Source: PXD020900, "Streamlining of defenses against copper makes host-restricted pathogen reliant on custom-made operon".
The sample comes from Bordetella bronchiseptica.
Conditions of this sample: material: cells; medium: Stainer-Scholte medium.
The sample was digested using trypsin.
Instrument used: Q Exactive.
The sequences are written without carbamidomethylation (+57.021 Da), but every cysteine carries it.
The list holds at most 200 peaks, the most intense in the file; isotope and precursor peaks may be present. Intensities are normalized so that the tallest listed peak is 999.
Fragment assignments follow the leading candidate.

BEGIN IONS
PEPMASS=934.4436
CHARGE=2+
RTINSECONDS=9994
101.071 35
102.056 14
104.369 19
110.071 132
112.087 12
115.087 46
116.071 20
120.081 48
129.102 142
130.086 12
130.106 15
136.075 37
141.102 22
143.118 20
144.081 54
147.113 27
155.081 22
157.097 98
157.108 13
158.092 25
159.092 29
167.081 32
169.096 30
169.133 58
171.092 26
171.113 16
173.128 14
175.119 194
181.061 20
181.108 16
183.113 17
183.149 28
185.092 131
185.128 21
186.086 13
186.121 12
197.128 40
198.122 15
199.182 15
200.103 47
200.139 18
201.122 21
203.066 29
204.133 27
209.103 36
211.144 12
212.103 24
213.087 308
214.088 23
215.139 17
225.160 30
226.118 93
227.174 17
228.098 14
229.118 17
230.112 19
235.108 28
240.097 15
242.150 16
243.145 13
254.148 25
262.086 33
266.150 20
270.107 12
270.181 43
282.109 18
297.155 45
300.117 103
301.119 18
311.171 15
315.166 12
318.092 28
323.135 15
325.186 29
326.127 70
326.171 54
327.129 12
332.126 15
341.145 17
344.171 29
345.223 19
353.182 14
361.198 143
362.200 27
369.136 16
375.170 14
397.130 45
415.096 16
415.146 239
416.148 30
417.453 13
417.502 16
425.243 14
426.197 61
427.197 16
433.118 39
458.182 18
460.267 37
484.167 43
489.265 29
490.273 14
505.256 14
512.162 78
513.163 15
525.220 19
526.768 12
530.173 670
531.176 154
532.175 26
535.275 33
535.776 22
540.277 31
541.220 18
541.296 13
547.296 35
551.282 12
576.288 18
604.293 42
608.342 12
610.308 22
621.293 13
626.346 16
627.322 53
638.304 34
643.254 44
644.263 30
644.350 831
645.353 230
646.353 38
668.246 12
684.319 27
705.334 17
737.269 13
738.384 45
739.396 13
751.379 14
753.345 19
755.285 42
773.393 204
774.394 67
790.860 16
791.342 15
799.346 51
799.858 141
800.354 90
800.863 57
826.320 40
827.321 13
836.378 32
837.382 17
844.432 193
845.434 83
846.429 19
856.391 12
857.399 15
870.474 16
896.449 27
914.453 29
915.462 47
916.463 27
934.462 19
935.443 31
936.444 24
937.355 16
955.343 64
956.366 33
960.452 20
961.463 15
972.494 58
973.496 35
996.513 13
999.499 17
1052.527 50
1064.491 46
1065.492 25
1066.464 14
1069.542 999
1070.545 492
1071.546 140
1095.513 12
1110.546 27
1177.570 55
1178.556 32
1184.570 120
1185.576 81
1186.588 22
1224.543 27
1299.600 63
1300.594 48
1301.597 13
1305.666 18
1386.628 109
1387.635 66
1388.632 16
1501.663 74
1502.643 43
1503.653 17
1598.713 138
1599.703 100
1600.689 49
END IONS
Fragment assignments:
175.12,y1
361.20,y2
460.27,y3
547.30,y4
644.35,y5
773.39,y6
844.43,y7
972.49,y8
1069.54,y9
535.28,y9++
1184.57,y10
1299.60,y11
1386.63,y12
1501.66,y13
1598.71,y14
799.86,y14++
157.10,b2
270.18,b3
684.32,b7
799.35,b8
1224.54,b12
157.11,y1-H2O
158.09,y1-NH3
344.17,y2-NH3
626.35,y5-H2O
627.32,y5-NH3
790.86,y14-H2O++
791.34,y14-NH3++
551.28,b6-H2O
129.10,a2
143.12,internal GL-CO
167.08,internal PS-H2O
171.11,internal GL
183.15,internal LP-CO
185.09,internal PS
198.12,internal PQ-CO
200.10,internal QA
203.07,internal DS
211.14,internal LP
213.09,internal PD
226.12,internal PQ
282.11,internal PDS-H2O
297.16,internal PQA
300.12,internal PDS
318.09,internal DSD
326.17,internal LPD
341.15,internal DPQ
415.15,internal PDSD
426.20,internal PQAE
433.12,internal DSDD
530.17,internal PDSDD
101.07,Q immonium
102.06,E immonium
112.09,R-NH3 immonium
159.09,W immonium
130.11,a2 13C
214.09,internal PD 13C
301.12,internal PDS 13C
362.20,y2 13C
416.15,internal PDSD 13C
427.20,internal PQAE 13C
531.18,internal PDSDD 13C
532.18,internal PDSDD 13C2
535.78,y9++ 13C
645.35,y5 13C
646.35,y5 13C2
774.39,y6 13C
800.35,y14++ 13C
800.86,y14++ 13C2
845.43,y7 13C
973.50,y8 13C
1070.55,y9 13C
1071.55,y9 13C2
1185.58,y10 13C
1186.59,y10 13C2
1300.59,y11 13C
1301.60,y11 13C2
1387.64,y12 13C
1388.63,y12 13C2
Leading candidate: VGLPDSDDPQAEPSVWR, 0.99
Mods: none | Chemical formula: C81H122N22O29 | Theoretical neutral mass: 1866.8748 Da | Matched intensity: 71% | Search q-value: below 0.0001 | From protein: ferredoxin--NADP(+) reductase (L490_3561, A0ABR4RK72) | Protein positions: 43-59
Likely also present: MGHAGALISGGADTADAKLEVMEACGIR/3 at m/z 934.45, with b3 326.13, y3 345.22, y4 505.26, b6 525.22, y5 576.29, b7 638.30, y6 705.33, y7 836.38, y8 935.44, y9 1064.49, y10 1177.57, y11 1305.67